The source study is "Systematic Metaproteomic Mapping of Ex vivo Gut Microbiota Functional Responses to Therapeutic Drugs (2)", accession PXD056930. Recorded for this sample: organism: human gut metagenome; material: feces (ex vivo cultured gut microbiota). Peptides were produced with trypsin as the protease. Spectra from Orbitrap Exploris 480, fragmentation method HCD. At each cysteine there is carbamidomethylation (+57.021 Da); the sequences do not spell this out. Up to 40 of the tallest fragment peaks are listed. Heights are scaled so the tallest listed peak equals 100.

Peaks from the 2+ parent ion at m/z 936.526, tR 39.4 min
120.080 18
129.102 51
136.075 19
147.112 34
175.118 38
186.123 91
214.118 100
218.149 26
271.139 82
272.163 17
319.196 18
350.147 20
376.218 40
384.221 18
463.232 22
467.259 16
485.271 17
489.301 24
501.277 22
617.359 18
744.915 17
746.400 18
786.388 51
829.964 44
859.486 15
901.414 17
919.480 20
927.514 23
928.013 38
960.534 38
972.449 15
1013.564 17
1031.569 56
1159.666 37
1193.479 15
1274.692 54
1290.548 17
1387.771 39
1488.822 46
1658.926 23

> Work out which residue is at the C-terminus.
That is lysine (K).

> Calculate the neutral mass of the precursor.
1871.037 Da = 2 × (m/z − 1.00728).

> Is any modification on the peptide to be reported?
Negative.

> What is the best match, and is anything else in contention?
NVGLTLDKATLEQLGTAK
Conf.: 0.99
Alternatives: n/a

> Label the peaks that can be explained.
* 129.10 = y1-H2O+
* 147.11 = y1+
* 186.12 = a2+
* 214.12 = b2+
* 218.15 = y2+
* 271.14 = b3+
* 319.20 = y3+
* 376.22 = y4+
* 384.22 = b4+
* 467.26 = b5-H2O+
* 485.27 = b5+
* 489.30 = y5+
* 617.36 = y6+
* 744.92 = y14++
* 746.40 = y7+
* 829.96 = y16++
* 859.49 = y8+
* 927.51 = p-H2O++
* 928.01 = p-NH3++
* 960.53 = y9+
* 1013.56 = b10+
* 1031.57 = y10+
* 1159.67 = y11+
* 1274.69 = y12+
* 1387.77 = y13+
* 1488.82 = y14+
* 1658.93 = y16+

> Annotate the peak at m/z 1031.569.
m/z 1031.569 represents y10+, namely the last 10 residues (ATLEQLGTAK), charge 1+.

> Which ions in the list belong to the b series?
b2, b3, b4, b5 and b10.